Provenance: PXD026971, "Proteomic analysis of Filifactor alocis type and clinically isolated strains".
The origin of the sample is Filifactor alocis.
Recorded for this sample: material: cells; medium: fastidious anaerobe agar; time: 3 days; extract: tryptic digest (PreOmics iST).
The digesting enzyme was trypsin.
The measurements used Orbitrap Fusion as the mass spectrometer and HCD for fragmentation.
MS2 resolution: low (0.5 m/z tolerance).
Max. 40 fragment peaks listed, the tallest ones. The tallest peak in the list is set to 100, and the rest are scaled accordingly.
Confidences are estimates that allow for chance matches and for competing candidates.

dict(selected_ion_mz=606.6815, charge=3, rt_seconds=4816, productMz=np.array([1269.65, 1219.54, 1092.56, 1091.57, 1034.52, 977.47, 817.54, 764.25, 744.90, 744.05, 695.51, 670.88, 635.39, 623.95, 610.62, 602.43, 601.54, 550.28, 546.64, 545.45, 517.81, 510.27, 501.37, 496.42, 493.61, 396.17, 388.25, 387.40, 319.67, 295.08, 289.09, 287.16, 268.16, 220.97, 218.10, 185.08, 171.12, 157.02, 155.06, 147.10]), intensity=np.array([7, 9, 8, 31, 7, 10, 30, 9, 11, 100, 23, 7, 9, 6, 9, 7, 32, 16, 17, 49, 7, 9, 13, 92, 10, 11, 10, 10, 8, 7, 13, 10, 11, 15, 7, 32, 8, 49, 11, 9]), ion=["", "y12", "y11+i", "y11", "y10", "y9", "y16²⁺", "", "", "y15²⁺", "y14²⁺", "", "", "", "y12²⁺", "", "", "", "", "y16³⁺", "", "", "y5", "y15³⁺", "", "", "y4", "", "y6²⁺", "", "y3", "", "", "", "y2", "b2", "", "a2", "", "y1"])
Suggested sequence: AIFPGIQGGPLEHIVAAK
Conf.: 99%
Also possible: none
Modifications: none | Elemental formula: C85H136N22O22 | Explained intensity: 69% | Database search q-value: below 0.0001 | Protein match: Serine hydroxymethyltransferase (glyA, D6GS73) | Measured neutral mass: 1817.023 Da